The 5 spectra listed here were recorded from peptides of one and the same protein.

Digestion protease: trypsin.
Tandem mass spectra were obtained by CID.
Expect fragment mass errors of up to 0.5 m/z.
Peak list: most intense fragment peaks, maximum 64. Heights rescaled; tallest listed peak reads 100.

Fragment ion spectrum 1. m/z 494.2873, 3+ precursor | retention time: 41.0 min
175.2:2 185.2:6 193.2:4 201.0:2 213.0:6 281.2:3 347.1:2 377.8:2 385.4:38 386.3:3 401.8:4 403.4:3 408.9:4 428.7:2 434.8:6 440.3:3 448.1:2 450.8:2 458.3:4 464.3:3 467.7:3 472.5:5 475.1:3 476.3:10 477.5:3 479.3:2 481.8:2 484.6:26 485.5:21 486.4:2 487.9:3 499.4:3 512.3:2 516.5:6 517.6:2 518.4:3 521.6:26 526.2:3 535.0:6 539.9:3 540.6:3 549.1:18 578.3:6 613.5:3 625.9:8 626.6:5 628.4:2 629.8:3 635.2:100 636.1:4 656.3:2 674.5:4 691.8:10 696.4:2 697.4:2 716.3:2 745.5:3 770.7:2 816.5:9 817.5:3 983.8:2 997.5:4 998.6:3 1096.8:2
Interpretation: VINLGQKDEVPIR
P(correct): 0.99
Fragment matches:
175.2 2 y1
185.2 6 a2
193.2 4 unassigned
201.0 2 unassigned
213.0 6 unassigned
281.2 3 unassigned
347.1 2 unassigned
377.8 2 unassigned
385.4 38 y3
386.3 3 y3 13C
401.8 4 unassigned
403.4 3 unassigned
408.9 4 unassigned
428.7 2 unassigned
434.8 6 b8++
440.3 3 b4
448.1 2 unassigned
450.8 2 unassigned
458.3 4 unassigned
464.3 3 unassigned
467.7 3 unassigned
472.5 5 unassigned
475.1 3 unassigned
476.3 10 unassigned
477.5 3 unassigned
479.3 2 unassigned
481.8 2 unassigned
484.6 26 y4 or y8-NH3++
485.5 21 unassigned
486.4 2 unassigned
487.9 3 unassigned
499.4 3 b9++
512.3 2 unassigned
516.5 6 unassigned
517.6 2 unassigned
518.4 3 unassigned
521.6 26 y9++
526.2 3 unassigned
535.0 6 unassigned
539.9 3 unassigned
540.6 3 unassigned
549.1 18 b10++
578.3 6 unassigned
613.5 3 y5
625.9 8 y11-H2O++
626.6 5 unassigned
628.4 2 unassigned
629.8 3 unassigned
635.2 100 y11++
636.1 4 unassigned
656.3 2 unassigned
674.5 4 unassigned
691.8 10 y12++
696.4 2 unassigned
697.4 2 unassigned
716.3 2 unassigned
745.5 3 unassigned
770.7 2 unassigned
816.5 9 unassigned
817.5 3 unassigned
983.8 2 unassigned
997.5 4 b9
998.6 3 b9 13C
1096.8 2 b10

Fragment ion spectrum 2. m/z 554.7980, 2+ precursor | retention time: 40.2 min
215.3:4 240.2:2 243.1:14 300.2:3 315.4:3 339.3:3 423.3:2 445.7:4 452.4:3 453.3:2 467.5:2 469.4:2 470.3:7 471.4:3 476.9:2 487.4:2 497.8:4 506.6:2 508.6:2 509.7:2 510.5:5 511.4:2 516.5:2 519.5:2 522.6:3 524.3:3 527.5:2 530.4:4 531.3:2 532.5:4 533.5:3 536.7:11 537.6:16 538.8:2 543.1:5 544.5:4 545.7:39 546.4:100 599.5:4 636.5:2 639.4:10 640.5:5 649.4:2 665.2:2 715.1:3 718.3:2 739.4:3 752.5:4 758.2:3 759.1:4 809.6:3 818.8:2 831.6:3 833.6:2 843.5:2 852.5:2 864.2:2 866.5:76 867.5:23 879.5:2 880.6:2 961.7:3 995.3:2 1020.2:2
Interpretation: LEGGIEYTVK
P(correct): 0.99
Fragment matches:
215.3 4 a2
240.2 2 unassigned
243.1 14 b2
300.2 3 b3
315.4 3 unassigned
339.3 3 b4-H2O
423.3 2 unassigned
445.7 4 unassigned
452.4 3 b5-H2O
453.3 2 unassigned
467.5 2 unassigned
469.4 2 unassigned
470.3 7 b5
471.4 3 b5 13C
476.9 2 unassigned
487.4 2 unassigned
497.8 4 unassigned
506.6 2 unassigned
508.6 2 unassigned
509.7 2 unassigned
510.5 5 y4
511.4 2 y4 13C
516.5 2 unassigned
519.5 2 unassigned
522.6 3 unassigned
524.3 3 unassigned
527.5 2 unassigned
530.4 4 unassigned
531.3 2 unassigned
532.5 4 unassigned
533.5 3 unassigned
536.7 11 unassigned
537.6 16 unassigned
538.8 2 unassigned
543.1 5 unassigned
544.5 4 unassigned
545.7 39 precursor-H2O++
546.4 100 unassigned
599.5 4 b6
636.5 2 unassigned
639.4 10 y5
640.5 5 y5 13C
649.4 2 unassigned
665.2 2 unassigned
715.1 3 unassigned
718.3 2 unassigned
739.4 3 unassigned
752.5 4 y6
758.2 3 unassigned
759.1 4 unassigned
809.6 3 y7
818.8 2 unassigned
831.6 3 unassigned
833.6 2 unassigned
843.5 2 unassigned
852.5 2 unassigned
864.2 2 unassigned
866.5 76 y8
867.5 23 y8 13C
879.5 2 unassigned
880.6 2 unassigned
961.7 3 unassigned
995.3 2 unassigned
1020.2 2 unassigned

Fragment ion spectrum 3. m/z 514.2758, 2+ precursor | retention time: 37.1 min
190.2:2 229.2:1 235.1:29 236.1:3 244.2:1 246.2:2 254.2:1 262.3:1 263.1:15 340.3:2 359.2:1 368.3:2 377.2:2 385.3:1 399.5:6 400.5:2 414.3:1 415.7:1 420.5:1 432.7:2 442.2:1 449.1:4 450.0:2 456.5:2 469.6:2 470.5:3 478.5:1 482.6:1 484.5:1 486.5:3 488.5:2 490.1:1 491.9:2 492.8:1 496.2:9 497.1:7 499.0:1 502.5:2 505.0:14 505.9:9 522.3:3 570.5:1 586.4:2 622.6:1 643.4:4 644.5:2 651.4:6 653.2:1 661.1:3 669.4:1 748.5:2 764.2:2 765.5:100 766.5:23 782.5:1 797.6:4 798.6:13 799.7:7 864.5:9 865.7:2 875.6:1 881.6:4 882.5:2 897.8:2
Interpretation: YVNEYLVK
P(correct): 0.99
Fragment matches:
190.2 2 unassigned
229.2 1 unassigned
235.1 29 a2
236.1 3 unassigned
244.2 1 unassigned
246.2 2 unassigned
254.2 1 unassigned
262.3 1 unassigned
263.1 15 b2
340.3 2 unassigned
359.2 1 unassigned
368.3 2 unassigned
377.2 2 b3
385.3 1 unassigned
399.5 6 unassigned
400.5 2 unassigned
414.3 1 unassigned
415.7 1 unassigned
420.5 1 unassigned
432.7 2 unassigned
442.2 1 unassigned
449.1 4 unassigned
450.0 2 unassigned
456.5 2 unassigned
469.6 2 unassigned
470.5 3 unassigned
478.5 1 unassigned
482.6 1 unassigned
484.5 1 unassigned
486.5 3 unassigned
488.5 2 unassigned
490.1 1 unassigned
491.9 2 unassigned
492.8 1 unassigned
496.2 9 unassigned
497.1 7 unassigned
499.0 1 unassigned
502.5 2 unassigned
505.0 14 precursor-H2O++
505.9 9 unassigned
522.3 3 y4
570.5 1 unassigned
586.4 2 unassigned
622.6 1 unassigned
643.4 4 unassigned
644.5 2 unassigned
651.4 6 unassigned
653.2 1 unassigned
661.1 3 unassigned
669.4 1 unassigned
748.5 2 unassigned
764.2 2 unassigned
765.5 100 y6
766.5 23 y6 13C
782.5 1 unassigned
797.6 4 unassigned
798.6 13 unassigned
799.7 7 unassigned
864.5 9 y7
865.7 2 y7 13C
875.6 1 unassigned
881.6 4 b7
882.5 2 b7 13C
897.8 2 unassigned

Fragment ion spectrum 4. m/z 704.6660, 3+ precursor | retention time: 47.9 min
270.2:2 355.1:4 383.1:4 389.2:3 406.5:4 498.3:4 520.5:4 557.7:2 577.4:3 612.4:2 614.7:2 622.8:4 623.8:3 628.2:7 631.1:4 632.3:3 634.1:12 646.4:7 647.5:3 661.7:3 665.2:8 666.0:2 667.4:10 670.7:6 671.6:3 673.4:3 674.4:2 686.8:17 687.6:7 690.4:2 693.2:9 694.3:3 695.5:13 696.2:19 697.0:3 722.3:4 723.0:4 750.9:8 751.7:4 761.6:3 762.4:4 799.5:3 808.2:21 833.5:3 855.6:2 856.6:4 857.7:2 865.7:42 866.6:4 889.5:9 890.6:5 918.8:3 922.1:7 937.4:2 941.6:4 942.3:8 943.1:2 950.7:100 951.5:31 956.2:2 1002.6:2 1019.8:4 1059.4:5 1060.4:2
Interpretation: LVGLDNGDSSDLDSYKGNSR
P(correct): 0.99
Fragment matches:
270.2 2 b3
355.1 4 unassigned
383.1 4 unassigned
389.2 3 unassigned
406.5 4 unassigned
498.3 4 b5
520.5 4 unassigned
557.7 2 unassigned
577.4 3 unassigned
612.4 2 b6
614.7 2 unassigned
622.8 4 unassigned
623.8 3 unassigned
628.2 7 unassigned
631.1 4 unassigned
632.3 3 unassigned
634.1 12 y18+++
646.4 7 unassigned
647.5 3 unassigned
661.7 3 unassigned
665.2 8 y12++
666.0 2 unassigned
667.4 10 y19+++
670.7 6 unassigned
671.6 3 unassigned
673.4 3 unassigned
674.4 2 unassigned
686.8 17 unassigned
687.6 7 unassigned
690.4 2 unassigned
693.2 9 unassigned
694.3 3 unassigned
695.5 13 unassigned
696.2 19 unassigned
697.0 3 unassigned
722.3 4 y13++
723.0 4 unassigned
750.9 8 y14++
751.7 4 unassigned
761.6 3 unassigned
762.4 4 unassigned
799.5 3 unassigned
808.2 21 y15++
833.5 3 unassigned
855.6 2 unassigned
856.6 4 unassigned
857.7 2 unassigned
865.7 42 y16++
866.6 4 unassigned
889.5 9 unassigned
890.6 5 unassigned
918.8 3 unassigned
922.1 7 y17++
937.4 2 unassigned
941.6 4 unassigned
942.3 8 y18-NH3++
943.1 2 unassigned
950.7 100 y18++
951.5 31 unassigned
956.2 2 unassigned
1002.6 2 unassigned
1019.8 4 unassigned
1059.4 5 unassigned
1060.4 2 unassigned

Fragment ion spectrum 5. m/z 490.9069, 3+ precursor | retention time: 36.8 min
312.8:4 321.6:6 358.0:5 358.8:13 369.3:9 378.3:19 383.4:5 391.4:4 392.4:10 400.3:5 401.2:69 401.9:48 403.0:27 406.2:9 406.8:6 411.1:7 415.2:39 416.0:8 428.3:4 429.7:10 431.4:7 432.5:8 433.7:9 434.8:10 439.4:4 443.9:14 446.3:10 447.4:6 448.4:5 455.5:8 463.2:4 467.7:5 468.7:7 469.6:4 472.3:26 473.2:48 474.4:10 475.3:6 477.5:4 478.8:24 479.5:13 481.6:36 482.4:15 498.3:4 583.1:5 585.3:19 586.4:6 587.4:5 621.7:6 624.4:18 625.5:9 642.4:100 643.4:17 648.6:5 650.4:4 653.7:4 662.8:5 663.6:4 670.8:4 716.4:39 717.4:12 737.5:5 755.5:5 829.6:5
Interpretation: SDRLDEIGSSYTK
P(correct): 0.99
Fragment matches:
312.8 4 unassigned
321.6 6 unassigned
358.0 5 unassigned
358.8 13 b6++
369.3 9 y7-H2O++
378.3 19 y7++
383.4 5 unassigned
391.4 4 unassigned
392.4 10 unassigned
400.3 5 unassigned
401.2 69 unassigned
401.9 48 unassigned
403.0 27 unassigned
406.2 9 unassigned
406.8 6 unassigned
411.1 7 unassigned
415.2 39 b7++
416.0 8 unassigned
428.3 4 unassigned
429.7 10 unassigned
431.4 7 unassigned
432.5 8 unassigned
433.7 9 unassigned
434.8 10 unassigned
439.4 4 unassigned
443.9 14 b8++
446.3 10 unassigned
447.4 6 unassigned
448.4 5 unassigned
455.5 8 unassigned
463.2 4 unassigned
467.7 5 unassigned
468.7 7 unassigned
469.6 4 unassigned
472.3 26 b4
473.2 48 unassigned
474.4 10 unassigned
475.3 6 unassigned
477.5 4 unassigned
478.8 24 unassigned
479.5 13 unassigned
481.6 36 unassigned
482.4 15 unassigned
498.3 4 y4
583.1 5 unassigned
585.3 19 y5
586.4 6 y5 13C
587.4 5 unassigned
621.7 6 unassigned
624.4 18 unassigned
625.5 9 unassigned
642.4 100 y6
643.4 17 y6 13C
648.6 5 unassigned
650.4 4 unassigned
653.7 4 unassigned
662.8 5 unassigned
663.6 4 unassigned
670.8 4 unassigned
716.4 39 b6
717.4 12 b6 13C
737.5 5 unassigned
755.5 5 y7
829.6 5 b7

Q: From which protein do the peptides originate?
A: Beta-galactosidase (SAMN02745229_03263, A0A1M6C3T4, Butyrivibrio fibrisolvens).

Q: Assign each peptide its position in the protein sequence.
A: YVNEYLVK (221-228), LVGLDNGDSSDLDSYKGNSR (719-738), LEGGIEYTVK (780-789), SDRLDEIGSSYTK (801-813), VINLGQKDEVPIR (831-843).

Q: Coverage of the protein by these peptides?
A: The peptides include 64 of the 1189 residues of the protein (5%).